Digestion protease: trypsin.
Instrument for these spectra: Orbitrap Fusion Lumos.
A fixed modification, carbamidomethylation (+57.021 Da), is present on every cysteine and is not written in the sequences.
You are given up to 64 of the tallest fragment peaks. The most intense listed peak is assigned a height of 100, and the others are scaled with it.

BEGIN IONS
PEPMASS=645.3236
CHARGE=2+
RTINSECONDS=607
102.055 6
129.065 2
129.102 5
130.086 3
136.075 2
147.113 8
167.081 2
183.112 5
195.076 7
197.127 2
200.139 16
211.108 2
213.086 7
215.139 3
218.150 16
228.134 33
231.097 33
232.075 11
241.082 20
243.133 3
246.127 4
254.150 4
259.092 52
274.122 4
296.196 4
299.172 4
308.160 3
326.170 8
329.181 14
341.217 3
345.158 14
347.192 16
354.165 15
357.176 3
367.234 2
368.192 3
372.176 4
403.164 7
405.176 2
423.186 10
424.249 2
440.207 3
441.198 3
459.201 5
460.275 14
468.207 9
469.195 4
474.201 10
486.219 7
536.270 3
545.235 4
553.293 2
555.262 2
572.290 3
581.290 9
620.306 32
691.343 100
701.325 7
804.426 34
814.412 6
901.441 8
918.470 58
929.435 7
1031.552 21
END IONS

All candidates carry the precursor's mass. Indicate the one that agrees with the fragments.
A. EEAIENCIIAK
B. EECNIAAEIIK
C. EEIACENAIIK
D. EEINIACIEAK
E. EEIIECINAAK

Answer: D, EEINIACIEAK. Number of matched b and y ions: 4 for A, 3 for B, 5 for C, 12 for D and 6 for E.

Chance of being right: 99%
Labelled peaks: y6 at 691.343, y8 at 918.470, b2 at 259.092, y7 at 804.426, a2 at 231.097, IN internal at 228.134, y5 at 620.306, y9 at 1031.552, b2-H2O at 241.082, y2 at 218.150, y2-H2O at 200.139, y3 at 347.192, b3-H2O at 354.165, y4 at 460.275, IAC internal at 345.158, y3-H2O at 329.181, AC internal at 232.075, ACIE internal at 474.201, b4-H2O at 468.207, b5-H2O at 581.290, y8-NH3 at 901.441, y1 at 147.113, CIE internal at 403.164, b4 at 486.219, a1 at 102.055, y1-H2O at 129.102, NIAC internal at 459.201, b3 at 372.176, NIA internal at 299.172, CI internal at 274.122, CI-CO internal at 246.127, b4-NH3 at 469.195, y10-NH3++ at 572.290, INI internal at 341.217, EIN internal at 357.176, EI-CO internal at 215.139, y1-NH3 at 130.086, EI internal at 243.133